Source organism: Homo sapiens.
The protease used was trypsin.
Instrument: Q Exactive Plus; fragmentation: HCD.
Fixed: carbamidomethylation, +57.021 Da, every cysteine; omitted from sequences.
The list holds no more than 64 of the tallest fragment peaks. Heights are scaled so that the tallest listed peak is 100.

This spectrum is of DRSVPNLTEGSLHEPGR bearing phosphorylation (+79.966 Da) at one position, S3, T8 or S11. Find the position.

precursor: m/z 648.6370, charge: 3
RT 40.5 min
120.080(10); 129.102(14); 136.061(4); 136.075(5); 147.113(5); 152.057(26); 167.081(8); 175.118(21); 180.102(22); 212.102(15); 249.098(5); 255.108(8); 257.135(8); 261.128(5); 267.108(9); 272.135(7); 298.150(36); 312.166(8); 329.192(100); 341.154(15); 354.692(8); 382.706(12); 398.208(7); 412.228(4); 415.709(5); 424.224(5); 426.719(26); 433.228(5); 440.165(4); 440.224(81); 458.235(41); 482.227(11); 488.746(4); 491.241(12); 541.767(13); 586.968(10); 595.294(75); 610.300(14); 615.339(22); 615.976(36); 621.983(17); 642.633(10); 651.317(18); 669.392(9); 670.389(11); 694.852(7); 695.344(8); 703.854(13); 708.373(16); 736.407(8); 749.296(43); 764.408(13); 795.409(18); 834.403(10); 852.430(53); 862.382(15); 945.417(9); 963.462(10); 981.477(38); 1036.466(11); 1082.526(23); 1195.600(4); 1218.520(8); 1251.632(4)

The evidence from b6 at 749.296, b7 at 862.382 and y10 at 1082.526 fits S3 and not T8. Judged by b6 at 749.296, y8 at 852.430 and y9 at 981.477, the fit is to S3 and not to S11. DRS[Phospho]VPNLTEGSLHEPGR, modified at S3.

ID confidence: 0.99
Peak identities:
| m/z | ion |
|---|---|
| 175.118 | y1 |
| 329.192 | y3 |
| 458.235 | y4 |
| 595.294 | y5 |
| 298.150 | y5^2 |
| 708.373 | y6 |
| 354.692 | y6^2 |
| 795.409 | y7 |
| 398.208 | y7^2 |
| 852.430 | y8 |
| 426.719 | y8^2 |
| 981.477 | y9 |
| 491.241 | y9^2 |
| 1082.526 | y10 |
| 541.767 | y10^2 |
| 1195.600 | y11 |
| 703.854 | y13^2 |
| 272.135 | b2 |
| 749.296 | b6 |
| 862.382 | b7 |
| 312.166 | y3-NH3 |
| 963.462 | y9-H2O |
| 695.344 | y13-NH3^2 |
| 255.108 | b2-NH3 |
| 341.154 | b3-H3PO4 |
| 440.224 | b4-H3PO4 |
| 651.317 | b6-H3PO4 |
| 764.408 | b7-H3PO4 |
| 382.706 | b7-H3PO4^2 |
| 945.417 | b8-H2O |
| 433.228 | b8-H3PO4^2 |
| 1218.520 | b11-H2O |
| 1251.632 | b12-H3PO4 |
| 694.852 | b13-H3PO4^2 |
| 615.976 | parent-H3PO4^3 |
| 642.633 | parent-H2O^3 |
| 212.102 | internal PN |
| 249.098 | internal HE-H2O |
| 267.108 | internal HE |